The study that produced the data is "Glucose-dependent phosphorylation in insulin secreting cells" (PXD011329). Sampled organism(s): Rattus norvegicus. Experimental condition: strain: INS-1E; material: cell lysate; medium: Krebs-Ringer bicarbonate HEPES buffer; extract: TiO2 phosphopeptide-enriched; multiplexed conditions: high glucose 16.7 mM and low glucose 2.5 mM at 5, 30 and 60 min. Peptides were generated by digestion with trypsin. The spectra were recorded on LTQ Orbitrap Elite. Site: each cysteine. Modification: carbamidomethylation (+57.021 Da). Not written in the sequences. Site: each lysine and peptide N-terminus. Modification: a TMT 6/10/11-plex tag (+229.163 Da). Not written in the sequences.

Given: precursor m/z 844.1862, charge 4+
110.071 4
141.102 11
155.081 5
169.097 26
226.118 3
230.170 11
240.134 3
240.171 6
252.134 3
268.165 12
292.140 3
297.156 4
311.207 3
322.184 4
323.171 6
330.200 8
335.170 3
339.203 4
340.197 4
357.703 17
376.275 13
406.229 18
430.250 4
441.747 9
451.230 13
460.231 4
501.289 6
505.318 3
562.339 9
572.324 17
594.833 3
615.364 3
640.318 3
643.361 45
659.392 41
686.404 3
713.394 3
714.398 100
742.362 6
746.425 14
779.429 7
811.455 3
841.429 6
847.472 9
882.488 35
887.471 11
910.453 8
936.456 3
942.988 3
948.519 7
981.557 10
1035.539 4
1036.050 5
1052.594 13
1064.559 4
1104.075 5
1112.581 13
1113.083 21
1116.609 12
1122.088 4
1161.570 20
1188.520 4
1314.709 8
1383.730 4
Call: AEAAAAPAVAPGPAQPGHVS[+79.9663]PTPATTSPGEK - 0.95
Modifications: phosphorylation on S20; Theoretical neutral mass: 3372.7121 Da; Precursor mass error: +1.1 ppm; Share of listed intensity explained: 82%; Protein: Numb-like protein (Numbl, A1L1I3); Species: Rattus norvegicus; Measured neutral mass: 3372.716 Da; Order not fixed by the main ion series: A1-E2, G12-Q15, P16-S20, P21-T22, P23-A24
Interpreted peaks:
376.275: y1 +K
505.318: y2 +E
562.339: y3 +G
659.392: y4 +P
330.200: y4(2+)
746.425: y5 +S
847.472: y6 +T
948.519: y7 +T
1116.609: y9 +PA
1314.709: y11 +PT
936.456: y16(2+)
742.362: y20(3+)
1161.570: y21(2+) +P
430.250: b2 +AE
501.289: b3 +A
572.324: b4 +A
643.361: b5 +A
714.398: b6 +A
811.455: b7 +P
882.488: b8 +A
981.557: b9 +V
1052.594: b10 +A
1383.730: y12-H3PO4
887.471: y16-H3PO4(2+)
1035.539: y19-H3PO4(2+)
1112.581: y21-H3PO4(2+)
615.364: a5
686.404: a6
141.102: AP-CO internal
155.081: PG internal
169.097: AP internal
226.118: QP internal
240.134: AAP internal
252.134: PGP internal
268.165: PAV internal
292.140: PGH internal
297.156: PAQ internal
323.171: APGP internal
339.203: APAV internal
451.230: PGPAQ internal
110.071: immonium H
230.170: intact tag
1036.050: y19-H3PO4(2+) isotope
1113.083: y21-H3PO4(2+) isotope